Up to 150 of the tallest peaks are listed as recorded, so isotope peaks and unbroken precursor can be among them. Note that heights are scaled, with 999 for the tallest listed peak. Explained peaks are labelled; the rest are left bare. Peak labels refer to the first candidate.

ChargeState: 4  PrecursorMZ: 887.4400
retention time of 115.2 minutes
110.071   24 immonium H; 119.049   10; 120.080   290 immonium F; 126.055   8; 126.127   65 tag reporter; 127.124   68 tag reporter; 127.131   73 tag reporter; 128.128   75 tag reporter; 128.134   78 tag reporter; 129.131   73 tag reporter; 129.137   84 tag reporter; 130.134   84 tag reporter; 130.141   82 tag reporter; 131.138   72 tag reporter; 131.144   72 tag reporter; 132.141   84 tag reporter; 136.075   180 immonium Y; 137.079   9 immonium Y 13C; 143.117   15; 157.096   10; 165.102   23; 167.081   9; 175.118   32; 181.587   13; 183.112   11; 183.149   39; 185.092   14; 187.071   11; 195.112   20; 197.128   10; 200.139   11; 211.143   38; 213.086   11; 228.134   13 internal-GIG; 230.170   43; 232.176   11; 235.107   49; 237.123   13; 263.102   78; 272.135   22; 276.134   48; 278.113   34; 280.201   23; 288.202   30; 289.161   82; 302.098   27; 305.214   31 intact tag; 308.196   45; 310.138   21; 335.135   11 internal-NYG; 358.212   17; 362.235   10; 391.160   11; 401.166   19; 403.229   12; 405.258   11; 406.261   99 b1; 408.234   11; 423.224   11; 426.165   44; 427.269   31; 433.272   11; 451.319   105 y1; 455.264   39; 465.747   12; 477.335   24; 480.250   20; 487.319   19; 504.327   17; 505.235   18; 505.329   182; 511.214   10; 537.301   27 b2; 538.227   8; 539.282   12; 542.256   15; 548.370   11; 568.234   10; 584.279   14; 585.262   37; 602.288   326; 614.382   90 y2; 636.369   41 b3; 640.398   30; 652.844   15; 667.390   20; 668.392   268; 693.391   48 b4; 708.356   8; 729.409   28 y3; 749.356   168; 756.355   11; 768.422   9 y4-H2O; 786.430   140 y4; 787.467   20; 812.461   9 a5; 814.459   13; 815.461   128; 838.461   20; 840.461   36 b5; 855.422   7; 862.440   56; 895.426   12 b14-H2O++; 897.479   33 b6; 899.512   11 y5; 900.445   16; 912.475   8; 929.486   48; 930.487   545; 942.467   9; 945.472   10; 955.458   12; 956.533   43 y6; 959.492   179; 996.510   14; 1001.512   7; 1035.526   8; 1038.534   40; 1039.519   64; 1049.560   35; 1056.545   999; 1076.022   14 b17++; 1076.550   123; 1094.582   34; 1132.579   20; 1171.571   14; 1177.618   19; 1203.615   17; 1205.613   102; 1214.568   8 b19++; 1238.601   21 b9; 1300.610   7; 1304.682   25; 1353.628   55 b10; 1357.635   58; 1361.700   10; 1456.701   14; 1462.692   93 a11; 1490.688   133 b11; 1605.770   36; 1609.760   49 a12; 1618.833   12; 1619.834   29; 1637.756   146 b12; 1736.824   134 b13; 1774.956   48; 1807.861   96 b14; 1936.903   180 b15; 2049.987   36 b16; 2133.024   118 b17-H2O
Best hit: (tmtpro)-TMVGFGPEDDHFVAELTYNYGIGDYK(tmtpro)
Assignment confidence: high, 99%
Lower-ranked matches: none found
Modified residues: a TMTpro tag on the N-terminus and a TMTpro tag on K26
Molecular formula: C150[13C]14H238N32[15N]4O49S
Error: -0.0 ppm
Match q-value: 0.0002
Species: Mus musculus
Order taken from the database: P7-D9, Y18-N19
Further peaks fit a co-eluting peptide: (tmtpro)-TVYFDFQVGEDPPLFPSENR, charge 3, m/z 887.78; its peaks: y1 175.118, y2 289.161, y4 505.235, b2 505.329, y5 602.288, b3 668.392, y6 749.356, b4 815.461, y7 862.440, b5 930.487, y8 959.492, y9 1056.545, y10 1171.571, b7 1205.613, y11 1300.610, b8 1304.682, y12 1357.635, b9 1361.700, y13 1456.701, b11 1605.770

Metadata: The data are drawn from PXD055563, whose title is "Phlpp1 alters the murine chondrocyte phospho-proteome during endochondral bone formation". In terms of species, the sample is from Mus musculus. Conditions of this sample: material: chondrocytes; extract: total protein (unenriched); fraction: 03. Proteins were digested with trypsin. Which instrument? Orbitrap Fusion Lumos.